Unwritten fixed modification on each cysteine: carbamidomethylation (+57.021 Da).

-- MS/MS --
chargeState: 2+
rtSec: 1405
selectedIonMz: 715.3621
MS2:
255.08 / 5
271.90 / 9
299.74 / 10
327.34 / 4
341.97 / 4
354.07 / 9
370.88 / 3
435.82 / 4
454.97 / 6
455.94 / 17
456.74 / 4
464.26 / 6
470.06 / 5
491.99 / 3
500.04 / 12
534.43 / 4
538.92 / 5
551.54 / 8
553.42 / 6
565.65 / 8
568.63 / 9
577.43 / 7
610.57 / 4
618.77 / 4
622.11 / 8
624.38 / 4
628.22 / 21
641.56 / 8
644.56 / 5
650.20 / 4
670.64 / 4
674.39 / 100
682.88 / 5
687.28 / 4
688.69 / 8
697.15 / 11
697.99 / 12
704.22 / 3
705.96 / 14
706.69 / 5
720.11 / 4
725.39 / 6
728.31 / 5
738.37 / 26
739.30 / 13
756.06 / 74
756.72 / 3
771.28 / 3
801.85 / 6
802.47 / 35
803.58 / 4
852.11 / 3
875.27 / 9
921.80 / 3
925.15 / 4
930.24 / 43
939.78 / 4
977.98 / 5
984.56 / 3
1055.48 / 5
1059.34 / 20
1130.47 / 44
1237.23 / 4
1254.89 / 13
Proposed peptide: WLAEGAQPSDTVR [0.99]
PTMs: none
Molecular formula: C62H96N18O21
Precursor error: +6.9 ppm
Explained intensity: 63%
Bonds covered: 6 of 12
Species: Trichococcus patagoniensis
Neutral mass: 1428.710 Da
Stretches of unproven order: W1-L2, G5-A6, P8-D10, T11-R13
Peak identities:
674.39: y_6
802.47: y_7 +Q
930.24: y_9 +GA
1059.34: y_10 +E
1130.47: y_11 +A
565.65: y_11++
299.74: b_2 +WL
370.88: b_3 +A
500.04: b_4 +E
628.22: b_6 +GA
756.06: b_7 +Q
1055.48: b_10 +PSD
354.07: b_3-NH3
738.37: b_7-H2O
271.90: a_2
705.96: precursor-H2O++
739.30: b_7-H2O iso1
803.58: y_7 iso1

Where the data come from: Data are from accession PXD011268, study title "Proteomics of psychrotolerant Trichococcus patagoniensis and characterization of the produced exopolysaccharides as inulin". Derived from Trichococcus patagoniensis. Experimental condition: strain: DSM 18806T; material: cells; treatment: growth at 0 °C; extract: French press lysate, in-gel tryptic digest; fraction: gel slice d. Protein cleavage by trypsin. The spectra come from LTQ Orbitrap, and fragmentation was by CID. Fragment masses are of low resolution, good to about 0.5 m/z.